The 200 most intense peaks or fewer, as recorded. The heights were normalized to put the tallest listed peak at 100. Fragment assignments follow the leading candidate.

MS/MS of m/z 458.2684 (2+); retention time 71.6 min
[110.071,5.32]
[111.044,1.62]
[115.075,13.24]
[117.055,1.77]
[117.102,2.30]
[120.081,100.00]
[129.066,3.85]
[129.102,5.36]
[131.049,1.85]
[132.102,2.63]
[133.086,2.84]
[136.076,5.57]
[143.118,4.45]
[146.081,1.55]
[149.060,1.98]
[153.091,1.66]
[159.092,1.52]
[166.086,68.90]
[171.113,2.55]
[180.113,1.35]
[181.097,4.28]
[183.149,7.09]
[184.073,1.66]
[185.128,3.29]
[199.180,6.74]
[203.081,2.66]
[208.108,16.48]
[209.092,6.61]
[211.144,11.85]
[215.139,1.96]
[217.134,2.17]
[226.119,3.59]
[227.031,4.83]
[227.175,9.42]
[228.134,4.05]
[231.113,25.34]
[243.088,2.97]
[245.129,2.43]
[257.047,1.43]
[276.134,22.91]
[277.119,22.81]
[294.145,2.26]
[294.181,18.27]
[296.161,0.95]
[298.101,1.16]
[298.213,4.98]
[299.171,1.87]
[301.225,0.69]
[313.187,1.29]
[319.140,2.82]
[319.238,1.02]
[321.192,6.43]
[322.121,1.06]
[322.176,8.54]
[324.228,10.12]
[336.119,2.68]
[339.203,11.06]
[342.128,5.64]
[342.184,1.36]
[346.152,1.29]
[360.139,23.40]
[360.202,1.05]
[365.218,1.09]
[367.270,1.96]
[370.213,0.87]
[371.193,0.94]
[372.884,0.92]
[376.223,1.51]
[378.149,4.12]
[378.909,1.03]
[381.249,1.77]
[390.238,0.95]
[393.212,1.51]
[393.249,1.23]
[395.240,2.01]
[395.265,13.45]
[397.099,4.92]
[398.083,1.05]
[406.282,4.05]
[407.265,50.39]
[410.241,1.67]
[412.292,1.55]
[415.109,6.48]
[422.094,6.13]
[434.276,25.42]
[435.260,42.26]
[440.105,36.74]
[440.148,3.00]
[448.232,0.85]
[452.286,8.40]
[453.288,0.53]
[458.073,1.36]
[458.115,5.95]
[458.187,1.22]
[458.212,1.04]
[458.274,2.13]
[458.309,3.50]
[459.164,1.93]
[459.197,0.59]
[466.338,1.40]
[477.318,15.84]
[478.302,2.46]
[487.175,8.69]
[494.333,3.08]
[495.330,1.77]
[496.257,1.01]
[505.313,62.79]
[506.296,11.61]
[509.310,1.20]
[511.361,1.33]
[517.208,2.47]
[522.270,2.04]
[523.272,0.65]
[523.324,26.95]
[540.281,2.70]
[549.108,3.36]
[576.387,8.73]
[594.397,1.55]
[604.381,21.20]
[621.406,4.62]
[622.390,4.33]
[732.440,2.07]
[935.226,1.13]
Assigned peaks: 166.086 = y1 +F | 294.145 = y2 +Q | 393.212 = y3 +V | 226.119 = b2 +QP | 339.203 = b3 +L | 452.286 = b4 +L | 523.324 = b5 +A | 622.390 = b6 +V | 276.134 = y2-H2O | 277.119 = y2-NH3 | 208.108 = b2-H2O | 209.092 = b2-NH3 | 321.192 = b3-H2O | 322.176 = b3-NH3 | 434.276 = b4-H2O | 435.260 = b4-NH3 | 505.313 = b5-H2O | 506.296 = b5-NH3 | 604.381 = b6-H2O | 732.440 = b7-H2O | 495.330 = a5 | 594.397 = a6 | 143.118 = int(AV-CO) | 171.113 = int(AV) | 183.149 = int(PL-CO) | 185.128 = int(LA) | 199.180 = int(LL-CO) | 211.144 = int(PL) | 227.175 = int(LL) | 228.134 = int(VQ) | 298.213 = int(LLA) | 299.171 = int(AVQ) | 324.228 = int(PLL) | 395.265 = int(PLLA) | 494.333 = int(PLLAV) | 120.081 = imm. F | 453.288 = b4 isotope
Putative IDs:
#1 QPLLAVQF (0.99)
PTMs: none; Formula: C44H70N10O11; Precursor error: -0.3 ppm; Cleavages seen: 6 of 7; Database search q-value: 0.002; Protein match: Sodium/potassium-transporting ATPase subunit beta-1 (ATP1B1, P05026); Position in protein: 256-263; Organism: Homo sapiens; Neutral mass: 914.522 Da; Stretches of unproven order: Q1-P2

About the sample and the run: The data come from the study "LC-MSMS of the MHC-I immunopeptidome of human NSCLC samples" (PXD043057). This sample is of Homo sapiens origin. Sample details: material: lung tumor tissue; clinical group: non-small cell lung carcinoma; extract: MHC class I immunoprecipitation (W6/32), eluted peptides. Protease treatment was omitted before the peptides were measured. The mass spectrometer was orbitrap.